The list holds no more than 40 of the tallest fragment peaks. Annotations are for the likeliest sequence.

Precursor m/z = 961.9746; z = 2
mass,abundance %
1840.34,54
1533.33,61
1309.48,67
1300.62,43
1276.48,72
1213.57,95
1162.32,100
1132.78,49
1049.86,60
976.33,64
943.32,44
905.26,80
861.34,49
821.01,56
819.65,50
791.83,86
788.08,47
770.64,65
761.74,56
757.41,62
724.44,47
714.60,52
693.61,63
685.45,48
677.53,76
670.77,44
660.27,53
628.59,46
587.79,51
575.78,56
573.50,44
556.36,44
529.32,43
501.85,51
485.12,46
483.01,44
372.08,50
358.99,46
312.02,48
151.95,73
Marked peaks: 372.08 -> b3; 483.01 -> b4-H2O; 976.33 -> y10; 1162.32 -> y12; 1309.48 -> y13
Possible identities:
#1 EIEELFADGTISGGM[+15.9949]LPK: 0.60

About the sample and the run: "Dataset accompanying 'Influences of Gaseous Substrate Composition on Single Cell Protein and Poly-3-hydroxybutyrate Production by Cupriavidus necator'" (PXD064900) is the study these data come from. The sample under study is from Cupriavidus necator H16. Experimental condition: strain: H16 (ATCC 17699); material: cell pellet; medium: defined minimal medium DSM 55 modified. The proteins had been digested by trypsin. Which instrument? Orbitrap Fusion Lumos. Fragment masses are of low resolution, good to about 0.5 m/z.